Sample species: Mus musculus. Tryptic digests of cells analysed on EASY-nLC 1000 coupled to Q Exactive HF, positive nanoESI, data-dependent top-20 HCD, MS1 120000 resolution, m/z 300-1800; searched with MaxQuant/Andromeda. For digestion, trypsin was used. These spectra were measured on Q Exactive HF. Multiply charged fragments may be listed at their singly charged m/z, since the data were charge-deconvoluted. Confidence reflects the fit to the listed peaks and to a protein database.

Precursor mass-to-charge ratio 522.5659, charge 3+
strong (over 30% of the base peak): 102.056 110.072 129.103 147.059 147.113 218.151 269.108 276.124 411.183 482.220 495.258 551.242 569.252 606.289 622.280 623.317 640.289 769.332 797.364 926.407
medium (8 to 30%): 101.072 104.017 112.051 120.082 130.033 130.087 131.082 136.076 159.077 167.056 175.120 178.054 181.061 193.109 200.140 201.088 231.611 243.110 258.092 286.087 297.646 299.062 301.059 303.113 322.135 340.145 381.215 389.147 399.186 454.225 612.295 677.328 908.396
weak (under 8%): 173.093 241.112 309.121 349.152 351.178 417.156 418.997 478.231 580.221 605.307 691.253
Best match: HMAAASAEC(+71.04)QNYAK [high]
Modified residues: propionamide on C9
Calculated mass: 1564.6762 Da
Error: -0.2 ppm
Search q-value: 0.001
Protein match: Ribosome-binding protein 1 (Rrbp1, Q99PL5)
Residues: 1407-1420
Taxon: Mus musculus
Annotated peaks: 101.072 imm Q, 102.056 imm E, 110.072 imm H, 129.103 y1-18, 130.087 y1-17, 131.082 int AS-28, 136.076 imm Y, 147.113 y1, 159.077 int AS, 173.093 int AE-28, 200.140 y2-18, 201.088 int AE, 218.151 y2, 241.112 a2, 243.110 int QN, 269.108 b2, 276.124 b6-18^2, 303.113 int C(+71.04)Q, 322.135 b3-18, 340.145 b3, 349.152 int NYA, 381.215 y3, 399.186 y6^2, 411.183 b4, 417.156 int C(+71.04)QN, 454.225 a5, 478.231 y4-17, 482.220 b5, 495.258 y4, 551.242 b6-18, 569.252 b6, 580.221 int C(+71.04)QNY, 606.289 y5-17, 612.295 a7, 622.280 b7-18, 623.317 y5, 640.289 b7, 769.332 b8, 797.364 y6, 908.396 y7-18, 926.407 y7